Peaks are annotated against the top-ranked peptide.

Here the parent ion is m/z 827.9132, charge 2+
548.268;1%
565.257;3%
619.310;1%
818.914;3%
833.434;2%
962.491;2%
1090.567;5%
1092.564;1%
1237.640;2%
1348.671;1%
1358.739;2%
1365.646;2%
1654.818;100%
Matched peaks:
833.434,y7
962.491,y8 +E
1090.567,y9 +K
1237.640,y10 +F
565.257,b5
818.914,parent-H2O++
1654.818,parent
Best hit: SSDKFKETSEVLER (probable, 90%)
Formula: C70H115N19O27
Monoisotopic mass: 1653.8210 Da
Share of listed intensity explained: 93%
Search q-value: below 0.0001
Species: Homo sapiens
Stretches of unproven order: S1-K4, T8-R14

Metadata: Origin (species): Homo sapiens. The sample: material: esophageal biopsy. Proteins were proteolysed with trypsin. The instrument in this experiment was timsTOF Pro 2.